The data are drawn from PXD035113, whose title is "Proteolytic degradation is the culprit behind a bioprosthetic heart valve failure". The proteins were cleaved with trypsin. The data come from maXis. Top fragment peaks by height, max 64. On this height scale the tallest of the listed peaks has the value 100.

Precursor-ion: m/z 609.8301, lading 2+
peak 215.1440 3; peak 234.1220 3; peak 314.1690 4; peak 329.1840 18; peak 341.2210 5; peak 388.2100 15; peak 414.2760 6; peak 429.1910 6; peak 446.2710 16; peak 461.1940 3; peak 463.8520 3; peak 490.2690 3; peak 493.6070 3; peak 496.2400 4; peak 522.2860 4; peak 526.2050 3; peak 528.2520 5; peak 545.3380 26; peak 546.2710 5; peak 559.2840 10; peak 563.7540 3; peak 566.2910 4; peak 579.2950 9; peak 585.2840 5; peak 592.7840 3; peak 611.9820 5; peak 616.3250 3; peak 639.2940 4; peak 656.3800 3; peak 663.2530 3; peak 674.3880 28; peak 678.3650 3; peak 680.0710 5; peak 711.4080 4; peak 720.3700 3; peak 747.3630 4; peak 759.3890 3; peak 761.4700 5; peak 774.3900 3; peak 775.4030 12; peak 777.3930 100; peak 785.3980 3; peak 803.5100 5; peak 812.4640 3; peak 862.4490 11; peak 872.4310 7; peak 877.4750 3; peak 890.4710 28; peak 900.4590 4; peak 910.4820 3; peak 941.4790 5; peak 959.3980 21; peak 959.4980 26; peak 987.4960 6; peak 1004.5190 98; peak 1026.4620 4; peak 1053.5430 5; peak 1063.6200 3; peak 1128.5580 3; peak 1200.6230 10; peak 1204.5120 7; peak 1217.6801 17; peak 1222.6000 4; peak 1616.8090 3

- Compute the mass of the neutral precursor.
  1217.646 Da. Working: subtract the proton mass 1.00728 from the m/z, then multiply by 2.

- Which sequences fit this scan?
  TLNICEVGTIR
Assignment confidence: 0.99

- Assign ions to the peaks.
  329.1840 = b3 | 341.2210 = internal-LNI | 446.2710 = y4 | 528.2520 = b5-NH3 | 545.3380 = y5 | 656.3800 = y6-H2O | 674.3880 = y6 | 759.3890 = y7-H2O | 777.3930 = y7 | 890.4710 = y8 | 987.4960 = y9-NH3 | 1004.5190 = y9